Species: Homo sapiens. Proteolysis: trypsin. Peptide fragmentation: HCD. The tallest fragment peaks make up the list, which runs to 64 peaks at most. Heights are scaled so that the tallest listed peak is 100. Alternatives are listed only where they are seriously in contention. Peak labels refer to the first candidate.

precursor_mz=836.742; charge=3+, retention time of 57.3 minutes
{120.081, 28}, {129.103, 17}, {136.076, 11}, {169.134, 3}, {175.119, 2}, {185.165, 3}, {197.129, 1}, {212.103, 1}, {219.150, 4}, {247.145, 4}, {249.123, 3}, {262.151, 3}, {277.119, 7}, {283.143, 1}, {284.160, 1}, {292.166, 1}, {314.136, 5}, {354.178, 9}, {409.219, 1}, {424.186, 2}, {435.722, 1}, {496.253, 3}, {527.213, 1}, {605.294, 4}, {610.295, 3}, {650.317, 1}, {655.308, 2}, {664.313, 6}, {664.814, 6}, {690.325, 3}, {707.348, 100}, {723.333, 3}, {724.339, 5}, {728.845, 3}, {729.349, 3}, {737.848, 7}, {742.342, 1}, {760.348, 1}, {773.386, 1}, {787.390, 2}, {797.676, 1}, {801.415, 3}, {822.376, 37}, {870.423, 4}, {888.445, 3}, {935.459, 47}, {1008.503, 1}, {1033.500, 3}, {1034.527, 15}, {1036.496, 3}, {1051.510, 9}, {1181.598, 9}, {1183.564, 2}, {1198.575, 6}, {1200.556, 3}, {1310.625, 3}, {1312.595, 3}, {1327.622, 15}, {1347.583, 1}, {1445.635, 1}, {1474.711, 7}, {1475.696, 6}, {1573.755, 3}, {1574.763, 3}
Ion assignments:
ion	m/z
imm. F	120.081
imm. Y	136.076
internal PV-28	169.134
y1	175.119
internal PV	197.129
internal PN	212.103
internal FV-28	219.150
internal FV	247.145
internal FE-28	249.123
y2	262.151
internal FE	277.119
internal PVS	284.160
b2	292.166
internal PDT	314.136
y6(2+)	354.178
y3	409.219
internal FEF	424.186
b8-18(2+)	435.722
y4	496.253
internal SYFE	527.213
b5	605.294
y5	610.295
b11-18(2+)	655.308
b11(2+)	664.313
b11(2+) isotope	664.814
y6-17	690.325
y6	707.348
internal PVSYFE	723.333
b12-18(2+)	728.845
b12-18(2+) isotope	729.349
b12(2+)	737.848
b13(2+)	787.390
b7	801.415
y7	822.376
b8	888.445
y8	935.459
b9-18	1033.500
y9	1034.527
b9	1051.510
y10	1181.598
b10	1198.575
b11	1327.622
b13	1573.755
b13 isotope	1574.763
Putative peptide: KYPDTPVSYFEFVIDPNSFSR 99%
Modified residues: none | Formula: C118H166N26O35 | Explained intensity: 86% | Protein match: EP300-interacting inhibitor of differentiation 3 (EID3, Q8N140)